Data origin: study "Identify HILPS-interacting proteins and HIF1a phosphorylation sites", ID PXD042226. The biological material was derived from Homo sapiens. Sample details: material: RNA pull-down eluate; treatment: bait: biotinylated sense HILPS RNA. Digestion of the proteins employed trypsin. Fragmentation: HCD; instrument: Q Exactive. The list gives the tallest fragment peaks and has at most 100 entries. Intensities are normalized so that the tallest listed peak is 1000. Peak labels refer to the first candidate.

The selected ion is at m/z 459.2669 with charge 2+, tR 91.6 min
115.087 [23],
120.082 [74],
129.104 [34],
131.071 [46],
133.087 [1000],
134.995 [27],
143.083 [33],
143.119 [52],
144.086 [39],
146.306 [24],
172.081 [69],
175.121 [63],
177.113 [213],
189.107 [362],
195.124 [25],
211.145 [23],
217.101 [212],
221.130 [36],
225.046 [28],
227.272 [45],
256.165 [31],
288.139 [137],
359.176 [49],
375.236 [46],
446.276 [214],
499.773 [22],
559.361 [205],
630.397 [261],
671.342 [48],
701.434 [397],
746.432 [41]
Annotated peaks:
y1 +R 175.12
y3 +SL 375.24
y4 +A 446.28
y5 +L 559.36
y6 +A 630.40
y7 +A 701.43
b2 +CL 217.10
b3 +A 288.14
b4 +A 359.18
a2 189.11
int(AA-28) 115.09
int(AA) 143.08
int(LAA) 256.17
First choice: CLAALASLR
Confidence: high, 99%
Modifications: none
Precursor mass error: +3.1 ppm
Share of listed intensity explained: 52%
Bonds covered: 6 of 8
Source protein: Interleukin enhancer-binding factor 3 (ILF3, Q12906)
Location: 203-211
Measured neutral mass: 916.519 Da